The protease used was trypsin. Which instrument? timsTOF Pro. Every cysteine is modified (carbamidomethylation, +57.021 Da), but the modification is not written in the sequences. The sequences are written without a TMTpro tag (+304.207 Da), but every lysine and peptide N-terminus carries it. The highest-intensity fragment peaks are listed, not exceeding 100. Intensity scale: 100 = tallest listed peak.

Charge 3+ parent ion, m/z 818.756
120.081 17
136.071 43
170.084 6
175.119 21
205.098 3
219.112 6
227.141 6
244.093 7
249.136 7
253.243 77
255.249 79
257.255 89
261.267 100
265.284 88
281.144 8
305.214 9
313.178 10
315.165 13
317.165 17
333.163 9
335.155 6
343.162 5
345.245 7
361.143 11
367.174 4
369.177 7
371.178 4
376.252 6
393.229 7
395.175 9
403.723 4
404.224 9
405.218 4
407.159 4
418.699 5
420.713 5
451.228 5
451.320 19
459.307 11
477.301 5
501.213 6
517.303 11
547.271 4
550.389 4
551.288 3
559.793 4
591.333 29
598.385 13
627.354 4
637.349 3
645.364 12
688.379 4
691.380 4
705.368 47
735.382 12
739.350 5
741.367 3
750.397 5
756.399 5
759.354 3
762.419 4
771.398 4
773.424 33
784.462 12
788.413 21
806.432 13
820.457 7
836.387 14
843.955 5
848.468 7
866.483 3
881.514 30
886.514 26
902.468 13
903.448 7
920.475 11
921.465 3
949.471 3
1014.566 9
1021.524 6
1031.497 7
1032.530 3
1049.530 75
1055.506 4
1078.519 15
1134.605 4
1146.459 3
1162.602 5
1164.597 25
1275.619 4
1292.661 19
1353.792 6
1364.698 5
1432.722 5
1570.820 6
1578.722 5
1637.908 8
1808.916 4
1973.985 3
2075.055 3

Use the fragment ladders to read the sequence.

Precursor at m/z 818.756 and 3+, hence neutral mass 2453.246 Da.

y fragments, read from the C-terminus, starting with one water and one proton (19.018):
y1 175.119: +156.101 = R
y ion 404.224: +229.105 = possibly Q + T
y ion 517.303: +113.079 = L/I
y ion 645.364: +128.061 = Q
y ion 773.424: +128.060 = Q
y ion 886.514: +113.090 = L/I
y ion 1164.597: +278.083 = possibly D + Y, or M + M(+15.99)
y ion 1292.661: +128.064 = Q
Remaining mass between the last y ion and MH+: 1161.59 = residues left unassigned

b series, N-terminal end first, starting from the mass of a proton (1.007):
b1 376.252: +375.245 = A with the terminal +304.21
b2 477.301: +101.049 = T
b3 591.333: +114.032 = N
b5 806.432: +215.099 = possibly N + T, or Q + S
b6 920.475: +114.043 = N
b7 1049.530: +129.055 = E
b8 1162.602: +113.072 = L/I

Putting the steps together: ATN[215.099]NELQ[278.083]LQQL[229.105]R. This is not a full sequence. L is written for L/I.

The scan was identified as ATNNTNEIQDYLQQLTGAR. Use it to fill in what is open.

NT accounts for the 215.099 gap (calc. 215.091).
DY accounts for the 278.083 gap (calc. 278.090).
TGA accounts for the 229.105 gap (calc. 229.106).
Calculated mass 2453.247 Da; observed 2453.246 Da.

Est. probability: 99%
Marked peaks: [(175.119, "y1"), (305.214, "tag ion"), (376.252, "b1"), (404.224, "y4"), (407.159, "QDY internal"), (477.301, "b2"), (517.303, "y5"), (591.333, "b3"), (627.354, "y6-H2O"), (645.364, "y6"), (756.399, "y7-NH3"), (773.424, "y7"), (788.413, "b5-H2O"), (806.432, "b5"), (886.514, "y8"), (902.468, "b6-H2O"), (903.448, "b6-NH3"), (920.475, "b6"), (1021.524, "a7"), (1031.497, "b7-H2O"), (1049.530, "b7"), (1134.605, "a8"), (1162.602, "b8"), (1164.597, "y10"), (1275.619, "y11-NH3"), (1292.661, "y11")]